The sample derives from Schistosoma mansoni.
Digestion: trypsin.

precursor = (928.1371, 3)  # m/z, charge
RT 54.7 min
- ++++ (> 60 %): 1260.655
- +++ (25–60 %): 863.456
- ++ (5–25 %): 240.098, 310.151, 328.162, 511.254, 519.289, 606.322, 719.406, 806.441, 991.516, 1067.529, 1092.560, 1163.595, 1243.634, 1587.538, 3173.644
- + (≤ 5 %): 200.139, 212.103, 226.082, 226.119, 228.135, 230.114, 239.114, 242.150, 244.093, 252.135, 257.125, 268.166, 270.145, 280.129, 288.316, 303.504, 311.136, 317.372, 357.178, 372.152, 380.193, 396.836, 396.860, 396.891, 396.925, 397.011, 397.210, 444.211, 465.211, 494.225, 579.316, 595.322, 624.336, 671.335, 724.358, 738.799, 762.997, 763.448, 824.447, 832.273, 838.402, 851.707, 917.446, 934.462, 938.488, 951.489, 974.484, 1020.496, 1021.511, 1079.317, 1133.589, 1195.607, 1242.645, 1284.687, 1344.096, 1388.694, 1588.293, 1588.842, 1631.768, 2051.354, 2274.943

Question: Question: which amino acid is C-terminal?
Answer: Arginine, written R.

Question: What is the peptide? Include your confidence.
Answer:
* QQAPGLENLSLNEQPATQGSISGSSLR (confidence 0.99)

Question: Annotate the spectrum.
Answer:
519.289	y5
606.322	y6
719.406	y7
806.441	y8
863.456	y9
991.516	y10
1092.560	y11
1163.595	y12
1260.655	y13
1388.694	y14
257.125	b2
328.162	b3
595.322	b6
724.358	b7
838.402	b8
951.489	b9
974.484	y10-NH3
1242.645	y13-H2O
1243.634	y13-NH3
239.114	b2-H2O
240.098	b2-NH3
310.151	b3-H2O
311.136	b3-NH3
465.211	b5-NH3
934.462	b9-NH3
1020.496	b10-H2O
1133.589	b11-H2O
200.139	int NL-CO
212.103	int TQ-H2O
226.082	int EN-H2O
226.119	int QP
228.135	int NL
230.114	int TQ
244.093	int EN
252.135	int PAT-H2O
268.166	int PGL
270.145	int PAT
357.178	int LEN
372.152	int NEQ
397.210	int PGLE
444.211	int ENLS
511.254	int PGLEN
624.336	int PGLENL

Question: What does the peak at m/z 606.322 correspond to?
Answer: What appears at m/z 606.322 is y6, namely the last 6 residues (SGSSLR), charge 1+.

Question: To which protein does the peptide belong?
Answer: dynamin GTPase (G4V9Q0), residues 506 to 532.

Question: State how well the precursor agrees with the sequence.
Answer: Expected m/z 928.1370; deviation +0.1 ppm.

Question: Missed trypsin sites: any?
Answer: None present.